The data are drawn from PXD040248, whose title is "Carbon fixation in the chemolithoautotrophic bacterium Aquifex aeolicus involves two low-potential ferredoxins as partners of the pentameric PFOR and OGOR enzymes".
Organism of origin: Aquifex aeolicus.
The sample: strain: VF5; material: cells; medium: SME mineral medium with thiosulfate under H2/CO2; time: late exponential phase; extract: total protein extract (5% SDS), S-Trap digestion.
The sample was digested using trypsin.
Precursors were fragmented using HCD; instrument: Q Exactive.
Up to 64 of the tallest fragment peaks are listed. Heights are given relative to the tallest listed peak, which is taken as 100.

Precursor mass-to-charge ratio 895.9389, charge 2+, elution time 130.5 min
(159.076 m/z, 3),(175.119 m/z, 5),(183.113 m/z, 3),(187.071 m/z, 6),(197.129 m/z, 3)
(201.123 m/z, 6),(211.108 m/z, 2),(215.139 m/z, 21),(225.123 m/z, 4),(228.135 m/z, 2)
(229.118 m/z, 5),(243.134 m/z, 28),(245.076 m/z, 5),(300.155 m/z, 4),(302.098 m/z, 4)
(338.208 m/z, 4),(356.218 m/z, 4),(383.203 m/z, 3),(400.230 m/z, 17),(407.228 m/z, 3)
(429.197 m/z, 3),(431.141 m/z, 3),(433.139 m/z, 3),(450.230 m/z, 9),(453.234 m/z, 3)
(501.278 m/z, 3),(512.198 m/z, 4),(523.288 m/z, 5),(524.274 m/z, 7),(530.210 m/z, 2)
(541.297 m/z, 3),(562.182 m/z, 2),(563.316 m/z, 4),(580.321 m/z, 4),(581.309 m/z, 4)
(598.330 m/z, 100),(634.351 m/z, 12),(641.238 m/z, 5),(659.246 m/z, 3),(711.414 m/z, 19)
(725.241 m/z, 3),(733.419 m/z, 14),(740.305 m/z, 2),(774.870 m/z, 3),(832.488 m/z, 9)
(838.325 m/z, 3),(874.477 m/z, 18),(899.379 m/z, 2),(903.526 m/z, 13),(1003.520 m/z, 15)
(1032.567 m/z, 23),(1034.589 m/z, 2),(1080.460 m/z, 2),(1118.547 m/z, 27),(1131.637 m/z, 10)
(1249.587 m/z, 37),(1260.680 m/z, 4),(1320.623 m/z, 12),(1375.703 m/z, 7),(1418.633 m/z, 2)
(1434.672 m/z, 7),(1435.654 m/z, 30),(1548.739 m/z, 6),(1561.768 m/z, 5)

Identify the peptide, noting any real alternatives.
* ELLN(deam)AMDEYIPTPQR	confident

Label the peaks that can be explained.
159.076 (internal-N(deam)A-CO) | 175.119 (y1) | 187.071 (internal-N(deam)A) | 201.123 (internal-LN(deam)-CO) | 215.139 (a2) | 225.123 (b2-H2O) | 229.118 (internal-LN(deam)) | 243.134 (b2) | 245.076 (internal-DE) | 300.155 (internal-LN(deam)A) | 338.208 (b3-H2O) | 356.218 (b3) | 383.203 (y3-NH3) | 400.230 (y3) | 433.139 (internal-N(deam)AMD) | 453.234 (b4-H2O) | 501.278 (y4) | 524.274 (b5-H2O) | 580.321 (y5-H2O) | 581.309 (y5-NH3) | 598.330 (y5) | 711.414 (y6) | 774.870 (y13++) | 874.477 (y7) | 899.379 (b8-H2O) | 1003.520 (y8) | 1080.460 (b9) | 1118.547 (y9) | 1249.587 (y10) | 1320.623 (y11) | 1418.633 (y12-NH3) | 1435.654 (y12) | 1548.739 (y13)

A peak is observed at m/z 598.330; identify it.
m/z 598.330 = y5; the last 5 residues (PTPQR), charge 1+.

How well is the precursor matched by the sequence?
Error in ppm: +4.2 (calculated m/z 895.9351).

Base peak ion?
mz=598.330; ion=y5; description=the last 5 residues (PTPQR), charge 1+

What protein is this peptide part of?
Elongation factor Tu (tufA, O66429), residues 200 to 214.